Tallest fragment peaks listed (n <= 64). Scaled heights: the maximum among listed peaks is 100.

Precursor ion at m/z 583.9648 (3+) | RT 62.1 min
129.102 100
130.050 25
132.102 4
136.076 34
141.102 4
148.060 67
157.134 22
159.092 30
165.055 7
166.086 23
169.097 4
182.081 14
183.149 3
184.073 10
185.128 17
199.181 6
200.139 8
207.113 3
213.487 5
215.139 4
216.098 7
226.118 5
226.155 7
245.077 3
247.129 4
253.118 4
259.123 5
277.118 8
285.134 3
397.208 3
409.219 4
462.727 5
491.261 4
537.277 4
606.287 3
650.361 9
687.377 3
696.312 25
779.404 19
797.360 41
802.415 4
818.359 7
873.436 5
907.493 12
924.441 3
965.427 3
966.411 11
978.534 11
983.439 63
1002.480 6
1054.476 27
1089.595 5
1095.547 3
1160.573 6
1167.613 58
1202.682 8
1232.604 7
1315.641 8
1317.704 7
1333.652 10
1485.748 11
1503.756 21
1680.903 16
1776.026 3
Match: TNKFDTQLFHTIGVE
Chance of being right: 0.99
Share of listed intensity explained: 21%
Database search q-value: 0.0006
Protein: Ras-related protein Rab-9A (RAB9A, P51151)
Position in protein: 29-43
Residues whose order the peaks leave open: T1-N2, K3-F4, T6-L8, I12-G13
Assignments: [(130.050, "y1-H2O"), (148.060, "y1"), (216.098, "b2"), (247.129, "y2"), (409.219, "internal-HTIG"), (491.261, "b4"), (606.287, "b5"), (802.415, "y7"), (818.359, "b7-NH3"), (1095.547, "b9"), (1232.604, "b10"), (1315.641, "b11-H2O"), (1333.652, "b11"), (1485.748, "b13-H2O"), (1503.756, "b13")]

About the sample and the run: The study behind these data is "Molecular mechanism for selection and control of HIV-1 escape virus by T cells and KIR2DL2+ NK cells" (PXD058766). The study's record names Homo sapiens and Human immunodeficiency virus 1. Conditions of this sample: strain: CD4.221-C*12:02; material: B lymphoblastoid cells; treatment: HIV-1 NL4-3 PolV472A infection; genotype: virus Pol V472A mutant; time: 3 days post infection; extract: HLA class I peptides (W6/32 immunoprecipitation); fraction: even fraction pool. Undigested sample; no protease applied. Data were collected on Q Exactive HF.